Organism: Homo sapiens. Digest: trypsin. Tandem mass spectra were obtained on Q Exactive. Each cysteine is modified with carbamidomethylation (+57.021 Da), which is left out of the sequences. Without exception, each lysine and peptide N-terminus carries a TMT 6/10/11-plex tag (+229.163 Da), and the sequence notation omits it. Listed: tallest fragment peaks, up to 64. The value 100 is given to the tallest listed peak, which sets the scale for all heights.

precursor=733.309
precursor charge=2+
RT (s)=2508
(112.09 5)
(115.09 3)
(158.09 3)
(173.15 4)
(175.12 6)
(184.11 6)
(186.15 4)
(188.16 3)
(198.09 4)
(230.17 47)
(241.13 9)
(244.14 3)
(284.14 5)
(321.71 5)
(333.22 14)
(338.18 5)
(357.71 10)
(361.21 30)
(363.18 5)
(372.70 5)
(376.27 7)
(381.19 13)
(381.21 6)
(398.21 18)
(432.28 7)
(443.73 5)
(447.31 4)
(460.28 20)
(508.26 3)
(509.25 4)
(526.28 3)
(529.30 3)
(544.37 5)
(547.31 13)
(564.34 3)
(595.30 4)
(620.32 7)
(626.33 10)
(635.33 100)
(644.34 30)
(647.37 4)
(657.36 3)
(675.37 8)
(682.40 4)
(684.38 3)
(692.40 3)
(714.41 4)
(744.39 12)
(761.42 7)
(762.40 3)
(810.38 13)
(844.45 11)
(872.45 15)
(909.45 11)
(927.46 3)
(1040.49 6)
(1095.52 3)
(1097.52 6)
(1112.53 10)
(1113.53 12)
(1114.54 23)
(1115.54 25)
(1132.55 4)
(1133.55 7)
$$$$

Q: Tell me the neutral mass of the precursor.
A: Neutral mass = 2 × (m/z − 1.00728) = 1464.603 Da.

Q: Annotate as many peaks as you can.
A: [(112.09, "immonium R-17"), (158.09, "y1-17"), (175.12, "y1"), (230.17, "cleaved tag"), (244.14, "y2-98"), (333.22, "a1"), (361.21, "b1"), (398.21, "y4-98"), (432.28, "a2"), (460.28, "b2"), (526.28, "y5-98"), (529.30, "b3-18"), (547.31, "b3"), (647.37, "a4"), (657.36, "b4-18"), (675.37, "b4"), (744.39, "b5-98"), (872.45, "b6-98")]

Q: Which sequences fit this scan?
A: MVSQS[Phospho]QPGS[Phospho]R, probability 99%